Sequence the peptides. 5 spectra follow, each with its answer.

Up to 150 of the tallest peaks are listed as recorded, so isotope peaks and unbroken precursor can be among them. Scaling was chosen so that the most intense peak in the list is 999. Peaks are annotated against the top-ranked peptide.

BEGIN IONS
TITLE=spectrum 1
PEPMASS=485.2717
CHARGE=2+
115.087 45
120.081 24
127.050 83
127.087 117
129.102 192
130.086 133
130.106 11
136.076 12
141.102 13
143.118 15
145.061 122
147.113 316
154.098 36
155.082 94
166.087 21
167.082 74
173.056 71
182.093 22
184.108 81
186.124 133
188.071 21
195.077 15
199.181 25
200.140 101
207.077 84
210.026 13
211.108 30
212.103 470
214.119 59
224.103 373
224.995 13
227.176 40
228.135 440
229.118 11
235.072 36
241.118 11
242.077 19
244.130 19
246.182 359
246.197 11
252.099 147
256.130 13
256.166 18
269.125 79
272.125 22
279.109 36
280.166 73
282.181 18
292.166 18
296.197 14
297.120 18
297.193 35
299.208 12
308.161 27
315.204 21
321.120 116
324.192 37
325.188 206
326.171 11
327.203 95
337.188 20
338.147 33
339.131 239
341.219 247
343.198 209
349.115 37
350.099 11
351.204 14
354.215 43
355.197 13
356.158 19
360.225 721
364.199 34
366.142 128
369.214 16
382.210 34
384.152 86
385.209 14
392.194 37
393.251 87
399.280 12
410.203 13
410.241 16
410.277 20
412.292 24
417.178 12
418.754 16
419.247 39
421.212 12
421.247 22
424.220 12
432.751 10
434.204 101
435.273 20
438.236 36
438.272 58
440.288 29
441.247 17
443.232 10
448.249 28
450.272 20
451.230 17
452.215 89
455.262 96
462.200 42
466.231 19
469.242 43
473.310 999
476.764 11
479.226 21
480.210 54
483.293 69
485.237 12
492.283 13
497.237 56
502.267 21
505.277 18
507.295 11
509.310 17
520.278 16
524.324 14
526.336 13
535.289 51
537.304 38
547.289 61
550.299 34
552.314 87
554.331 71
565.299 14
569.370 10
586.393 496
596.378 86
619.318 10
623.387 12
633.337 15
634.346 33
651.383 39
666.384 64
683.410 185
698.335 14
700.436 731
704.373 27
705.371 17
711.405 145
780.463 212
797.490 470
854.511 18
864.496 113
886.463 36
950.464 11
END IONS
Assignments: y(1)+ +K 147.113, y(2)+ +V 246.182, y(3)+ +N 360.225, y(4)+ +I 473.310, y(5)+ +I 586.393, y(6)+ +N 700.436, y(7)+ +P 797.490, y(8)+ +G 854.511, b(2)+ +DG 173.056, b(4)+ +PN 384.152, b(5)+ +I 497.237, y(1)-H2O+ 129.102, y(1)-NH3+ 130.086, y(3)-NH3+ 343.198, y(5)-NH3+ 569.370, y(6)-NH3+ 683.410, y(7)-NH3+ 780.463, y(8)-NH3++ 419.247, b(3)-H2O+ 252.099, b(4)-H2O+ 366.142, b(5)-H2O+ 479.226, b(5)-NH3+ 480.210, a(2)+ 145.061, a(4)+ 356.158, a(5)+ 469.242, parent-NH3++ 476.764, internal GP-CO 127.087, internal GP 155.082, internal PN-CO 184.108, internal NV-CO 186.124, internal II-CO 199.181, internal NI-CO 200.140, internal PN 212.103, internal NV 214.119, internal II 227.176, internal NI 228.135, internal GPN 269.125, internal PNI 325.188, internal INV 327.203, internal NII 341.219, internal GPNI 382.210, internal PNII 438.272, internal IINV 440.288, internal NIIN 455.262, internal PNIIN 552.314, internal PNIINV 651.383, y(1)-H2O+ 13C 130.106
Best candidate: DGPNIINVK
Estimated confidence: 99%
Chemical formula: C42H72N12O14
Share of listed intensity explained: 69%
Taxon: Caenorhabditis elegans
Observed mass: 968.529 Da

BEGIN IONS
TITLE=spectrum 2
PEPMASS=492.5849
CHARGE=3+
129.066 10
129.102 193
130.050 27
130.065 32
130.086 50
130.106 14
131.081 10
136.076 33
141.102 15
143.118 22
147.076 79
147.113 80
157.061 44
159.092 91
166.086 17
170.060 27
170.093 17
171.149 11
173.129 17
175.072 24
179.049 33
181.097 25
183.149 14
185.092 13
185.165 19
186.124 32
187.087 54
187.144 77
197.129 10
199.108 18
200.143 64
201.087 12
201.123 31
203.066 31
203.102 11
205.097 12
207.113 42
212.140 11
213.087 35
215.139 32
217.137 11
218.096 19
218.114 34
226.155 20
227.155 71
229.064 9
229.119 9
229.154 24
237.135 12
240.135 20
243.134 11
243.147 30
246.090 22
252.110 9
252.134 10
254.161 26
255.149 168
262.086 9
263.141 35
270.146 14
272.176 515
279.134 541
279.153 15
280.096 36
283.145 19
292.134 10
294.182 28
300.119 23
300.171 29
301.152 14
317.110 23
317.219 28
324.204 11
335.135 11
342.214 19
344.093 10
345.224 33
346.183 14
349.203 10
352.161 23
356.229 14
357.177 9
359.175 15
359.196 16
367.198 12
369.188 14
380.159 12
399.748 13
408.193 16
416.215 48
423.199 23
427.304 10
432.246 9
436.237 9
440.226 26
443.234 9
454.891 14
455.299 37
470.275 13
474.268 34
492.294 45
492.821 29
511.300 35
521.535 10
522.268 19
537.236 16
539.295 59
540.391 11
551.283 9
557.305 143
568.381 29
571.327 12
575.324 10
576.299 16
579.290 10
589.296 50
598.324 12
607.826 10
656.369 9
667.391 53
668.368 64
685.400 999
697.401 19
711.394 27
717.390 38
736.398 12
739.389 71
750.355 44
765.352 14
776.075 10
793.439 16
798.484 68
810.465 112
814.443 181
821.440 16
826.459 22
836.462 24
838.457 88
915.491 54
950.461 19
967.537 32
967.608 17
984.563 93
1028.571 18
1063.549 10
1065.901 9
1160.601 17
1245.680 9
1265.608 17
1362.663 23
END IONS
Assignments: y(1)+ +C[Carbamidomethyl] 179.049, y(2)+ +T 280.096, y(3)+ +K 408.193, y(4)+ +E 537.236, y(6)+ +DI 765.352, y(8)+ +GK 950.461, y(9)+ +I 1063.549, y(11)+ +DS 1265.608, y(12)+ +P 1362.663, y(12)+++ 454.891, y(2)-H2O+ 262.086, a(2)+ 183.149
Best candidate: IPDSIGKDIEKTC[Carbamidomethyl]
Estimated confidence: 90%
Chemical formula: C62H106N16O23S
Share of listed intensity explained: 3%
Taxon: Caenorhabditis elegans
Observed mass: 1474.733 Da

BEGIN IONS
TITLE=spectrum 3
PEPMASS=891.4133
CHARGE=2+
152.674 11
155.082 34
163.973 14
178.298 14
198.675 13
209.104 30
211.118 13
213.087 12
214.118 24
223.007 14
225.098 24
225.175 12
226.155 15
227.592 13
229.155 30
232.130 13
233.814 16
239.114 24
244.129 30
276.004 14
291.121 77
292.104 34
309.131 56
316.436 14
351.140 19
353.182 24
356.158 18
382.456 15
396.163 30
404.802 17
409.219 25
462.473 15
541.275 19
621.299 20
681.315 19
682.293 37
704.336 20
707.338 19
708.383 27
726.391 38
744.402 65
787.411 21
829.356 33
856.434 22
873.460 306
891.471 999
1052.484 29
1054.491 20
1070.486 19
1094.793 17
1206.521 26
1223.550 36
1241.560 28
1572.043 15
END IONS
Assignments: y(2)+ +VN 232.130, y(5)+ +HAT 541.275, b(3)+ +GNH 309.131, b(4)+ +S 396.163, b(7)+ +GTQ 682.293, b(8)+ +F 829.356, b(12)+ 1241.560, y(2)-H2O+ 214.118, b(3)-H2O+ 291.121, b(3)-NH3+ 292.104, b(12)-H2O+ 1223.550, internal VTHA 409.219, internal PDVTHA 621.299
Best candidate: GNHSGTQFPDVTHATVN
Estimated confidence: 90%
Chemical formula: C75H112N24O27
Share of listed intensity explained: 17%
Taxon: Caenorhabditis elegans
Observed mass: 1780.812 Da

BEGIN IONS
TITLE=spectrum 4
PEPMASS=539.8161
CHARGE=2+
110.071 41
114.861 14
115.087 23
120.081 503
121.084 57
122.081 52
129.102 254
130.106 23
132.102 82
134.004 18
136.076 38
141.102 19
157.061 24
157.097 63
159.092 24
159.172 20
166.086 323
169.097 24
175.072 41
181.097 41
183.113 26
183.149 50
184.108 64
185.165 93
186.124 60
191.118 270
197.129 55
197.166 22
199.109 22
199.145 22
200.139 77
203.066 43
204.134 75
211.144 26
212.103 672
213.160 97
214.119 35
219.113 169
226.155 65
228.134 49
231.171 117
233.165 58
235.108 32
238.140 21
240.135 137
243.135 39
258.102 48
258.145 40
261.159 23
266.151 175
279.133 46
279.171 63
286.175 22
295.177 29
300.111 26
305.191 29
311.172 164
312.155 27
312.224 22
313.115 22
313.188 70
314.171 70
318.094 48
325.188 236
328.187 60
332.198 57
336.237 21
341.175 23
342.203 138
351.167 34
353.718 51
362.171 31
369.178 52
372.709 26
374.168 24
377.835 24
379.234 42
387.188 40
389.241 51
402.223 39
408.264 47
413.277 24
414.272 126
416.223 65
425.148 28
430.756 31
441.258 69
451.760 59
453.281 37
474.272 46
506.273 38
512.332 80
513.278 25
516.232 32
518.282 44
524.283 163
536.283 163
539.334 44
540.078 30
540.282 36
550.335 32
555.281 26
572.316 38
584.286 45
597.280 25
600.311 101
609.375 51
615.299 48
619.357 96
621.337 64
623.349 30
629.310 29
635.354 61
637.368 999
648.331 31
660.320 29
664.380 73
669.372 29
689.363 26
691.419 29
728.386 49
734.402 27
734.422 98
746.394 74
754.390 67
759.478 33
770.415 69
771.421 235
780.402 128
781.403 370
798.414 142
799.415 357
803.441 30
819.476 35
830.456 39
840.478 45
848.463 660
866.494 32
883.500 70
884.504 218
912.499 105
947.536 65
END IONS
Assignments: y(1)+ +L 132.102, y(2)+ +V 231.171, b(3)+ +SPK 313.188, b(5)+ +PN 524.283, b(6)+ +L 637.368, b(7)+ +P 734.422, b(8)+ +N 848.463, b(9)+ +V 947.536, b(9)++ 474.272, y(2)-H2O+ 213.160, y(3)-NH3+ 328.187, b(3)-H2O+ 295.177, b(5)-H2O+ 506.273, b(6)-H2O+ 619.357, b(8)-H2O+ 830.456, b(8)-NH3++ 416.223, a(2)+ 157.097, a(6)+ 609.375, internal PNV 311.172, internal PNL 325.188, internal KPNL 453.281, internal PNLPN 536.283, internal PKPNL 550.335, internal PNLPNV 635.354
Best candidate: SPKPNLPNVL
Estimated confidence: 99%
Chemical formula: C49H83N13O14
Share of listed intensity explained: 30%
Taxon: Caenorhabditis elegans
Observed mass: 1077.618 Da

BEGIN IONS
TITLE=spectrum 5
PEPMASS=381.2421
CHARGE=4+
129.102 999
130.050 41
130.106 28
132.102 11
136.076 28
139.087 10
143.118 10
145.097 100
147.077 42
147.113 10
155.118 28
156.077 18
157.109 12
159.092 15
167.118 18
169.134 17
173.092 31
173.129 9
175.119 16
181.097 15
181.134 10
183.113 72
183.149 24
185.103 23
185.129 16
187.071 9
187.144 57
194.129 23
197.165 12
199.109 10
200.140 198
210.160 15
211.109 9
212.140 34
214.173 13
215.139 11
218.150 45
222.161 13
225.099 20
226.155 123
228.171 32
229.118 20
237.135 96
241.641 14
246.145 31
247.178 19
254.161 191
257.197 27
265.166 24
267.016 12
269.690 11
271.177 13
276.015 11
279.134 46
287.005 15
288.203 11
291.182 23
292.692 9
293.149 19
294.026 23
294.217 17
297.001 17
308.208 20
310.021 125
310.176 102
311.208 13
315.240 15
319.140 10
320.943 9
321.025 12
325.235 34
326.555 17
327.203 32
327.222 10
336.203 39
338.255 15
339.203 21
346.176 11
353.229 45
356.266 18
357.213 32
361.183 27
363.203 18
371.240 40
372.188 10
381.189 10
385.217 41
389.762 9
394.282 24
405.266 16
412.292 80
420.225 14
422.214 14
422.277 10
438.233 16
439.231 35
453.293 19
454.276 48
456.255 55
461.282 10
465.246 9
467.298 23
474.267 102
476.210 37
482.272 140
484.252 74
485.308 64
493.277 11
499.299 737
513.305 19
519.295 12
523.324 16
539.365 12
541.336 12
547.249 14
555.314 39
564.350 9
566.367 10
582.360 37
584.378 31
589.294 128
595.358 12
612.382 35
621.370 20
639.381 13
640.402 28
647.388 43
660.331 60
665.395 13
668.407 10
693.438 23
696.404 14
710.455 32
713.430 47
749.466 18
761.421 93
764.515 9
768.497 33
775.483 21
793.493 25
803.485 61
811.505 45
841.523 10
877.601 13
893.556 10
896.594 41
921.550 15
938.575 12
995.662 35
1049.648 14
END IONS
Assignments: y(1)+ +Q 147.077, y(2)+ +V 246.145, y(4)+ +PR 499.299, y(5)+ +I 612.382, y(6)+ +T 713.430, y(7)+ +K 841.523, y(8)+ +P 938.575, b(2)+ +VK 228.171, b(3)+ +K 356.266, b(5)+ +VE 584.378, b(5)++ 292.692, b(7)++ +PK 405.266, y(1)-NH3+ 130.050, y(2)-NH3+ 229.118, y(3)-NH3+ 385.217, y(4)-NH3+ 482.272, y(4)-NH3++ 241.641, y(5)-NH3+ 595.358, y(6)-NH3+ 696.404, y(8)-NH3+ 921.550, y(8)-NH3++ 461.282, y(11)-NH3++ 639.381, b(2)-H2O+ 210.160, b(3)-H2O+ 338.255, b(5)-H2O+ 566.367, internal PKT 327.203, internal KVE-H2O 339.203, internal PRV 353.229, internal KVE 357.213, internal KKVE 485.308, internal PKTIPR 693.438
Best candidate: VKKVEPKTIPRVQ
Estimated confidence: 98%
Chemical formula: C69H124N20O18
Share of listed intensity explained: 25%
Taxon: Caenorhabditis elegans
Observed mass: 1520.939 Da

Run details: Source organism: Caenorhabditis elegans. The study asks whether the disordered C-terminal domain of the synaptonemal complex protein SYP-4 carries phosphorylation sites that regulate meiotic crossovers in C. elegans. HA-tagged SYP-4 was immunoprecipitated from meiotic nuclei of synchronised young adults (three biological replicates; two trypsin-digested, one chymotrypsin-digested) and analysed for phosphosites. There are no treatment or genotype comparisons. Experimental condition: strain: syp-4::ha(ie29); gfp::cosa-1(meIs8); genotype: HA-tagged SYP-4, GFP-tagged COSA-1; material: meiotic nuclei from germline; time: young adult (48 hours after L1); medium: peptone-enriched nematode growth medium with E. coli OP50; treatment: bait: anti-HA antibody (SYP-4::HA); extract: anti-HA immunoprecipitation, in-gel digestion. The proteins underwent chymotrypsin digestion.